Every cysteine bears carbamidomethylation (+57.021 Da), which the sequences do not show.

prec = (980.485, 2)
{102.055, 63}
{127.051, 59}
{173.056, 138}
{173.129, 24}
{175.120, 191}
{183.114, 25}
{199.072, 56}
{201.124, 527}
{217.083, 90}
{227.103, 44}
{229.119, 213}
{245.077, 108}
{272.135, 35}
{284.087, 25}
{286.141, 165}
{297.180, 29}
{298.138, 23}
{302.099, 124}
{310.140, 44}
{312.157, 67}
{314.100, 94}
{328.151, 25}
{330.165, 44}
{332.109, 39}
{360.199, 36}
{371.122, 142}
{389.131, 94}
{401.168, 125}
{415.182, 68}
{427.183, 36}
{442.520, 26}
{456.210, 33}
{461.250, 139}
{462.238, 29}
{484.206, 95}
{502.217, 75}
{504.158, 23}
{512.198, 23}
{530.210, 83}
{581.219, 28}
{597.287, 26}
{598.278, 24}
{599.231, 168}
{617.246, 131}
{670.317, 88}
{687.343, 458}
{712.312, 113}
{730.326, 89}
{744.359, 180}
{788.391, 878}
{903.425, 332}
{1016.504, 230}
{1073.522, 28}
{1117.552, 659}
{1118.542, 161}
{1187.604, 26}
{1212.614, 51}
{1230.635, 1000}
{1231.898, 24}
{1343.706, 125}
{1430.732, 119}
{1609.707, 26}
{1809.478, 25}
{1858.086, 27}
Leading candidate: DIGDESILTIDTPETANR (99%)
Modified residues: none; Molecular formula: C81H134N22O34; Monoisotopic mass: 1958.9433 Da; Intensity explained: 84%; Backbone bonds with an ion: 14 of 17; Residues the ladder does not order: D1-I2, P13-E14, A16-N17
Matched peaks: 1230.64 = y11 | 788.39 = y7 | 1117.55 = y10 | 201.12 = a2 | 687.34 = y6 | 903.43 = y8 | 1016.50 = y9 | 229.12 = b2 | 175.12 = y1 | 599.23 = b6-18 | 286.14 = b3 | 461.25 = y4 | 173.06 = int. GD | 617.25 = b6 | 401.17 = b4 | 302.10 = int. GDE | 712.31 = b7-18 | 245.08 = int. DE | 389.13 = int. GDES | 314.10 = int. DES-18 | 217.08 = int. ES | 730.33 = b7 | 670.32 = y6-17 | 530.21 = b5 | 502.22 = a5 | 415.18 = int. IGDE | 312.16 = int. ESI-18 | 102.06 = imm. E | 199.07 = int. ES-18 | 1212.61 = y11-18 | 330.17 = int. ESI | 227.10 = int. PE | 310.14 = int. TPE-18 | 332.11 = int. DES | 360.20 = y3 | 272.14 = y2-17 | 328.15 = int. TPE | 284.09 = int. GDE-18 | 512.20 = b5-18

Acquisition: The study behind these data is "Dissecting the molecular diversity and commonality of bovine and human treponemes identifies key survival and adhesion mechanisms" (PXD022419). Recorded for this sample: organism: Treponema sp. T19; material: cell pellet. The proteins were cleaved with trypsin. The data come from Q Exactive.